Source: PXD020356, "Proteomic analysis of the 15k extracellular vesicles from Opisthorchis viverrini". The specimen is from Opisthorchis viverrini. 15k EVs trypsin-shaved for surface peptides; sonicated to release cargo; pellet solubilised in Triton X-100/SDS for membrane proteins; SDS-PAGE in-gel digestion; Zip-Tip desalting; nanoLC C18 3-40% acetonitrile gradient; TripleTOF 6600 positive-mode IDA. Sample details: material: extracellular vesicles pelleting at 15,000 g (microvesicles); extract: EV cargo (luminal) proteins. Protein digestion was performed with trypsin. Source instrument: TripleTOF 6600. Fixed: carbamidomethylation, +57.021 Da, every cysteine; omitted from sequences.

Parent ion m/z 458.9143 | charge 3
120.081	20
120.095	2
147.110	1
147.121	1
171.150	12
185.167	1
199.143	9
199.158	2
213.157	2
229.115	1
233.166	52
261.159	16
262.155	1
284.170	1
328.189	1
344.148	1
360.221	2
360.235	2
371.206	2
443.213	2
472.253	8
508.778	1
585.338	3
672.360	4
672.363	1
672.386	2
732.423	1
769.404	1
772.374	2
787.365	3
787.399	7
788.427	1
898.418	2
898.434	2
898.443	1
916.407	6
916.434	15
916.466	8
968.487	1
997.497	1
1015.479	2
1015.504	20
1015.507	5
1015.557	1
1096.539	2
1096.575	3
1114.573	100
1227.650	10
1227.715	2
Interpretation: FIVVEDSLTSHK
Assignment confidence: 0.99
Molecular formula: C62H99N15O20; Precursor mass error: +1.4 ppm; Bond coverage: 11 of 11; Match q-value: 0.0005
Ion assignments: F immonium 120.08, y1 147.11, int VV-CO 171.15, int VV 199.14, a2 233.17, b2 261.16, y2 284.17, int VVE 328.19, int VED 344.15, b3 360.24, y3 371.21, int VVED 443.21, y4 472.25, y5 585.34, y6 672.36, b7-H2O 772.37, y7 787.40, y8-H2O 898.43, y8 916.43, y9-H2O 997.50, y9 1015.51, y10-H2O 1096.58, y10 1114.57, y11 1227.65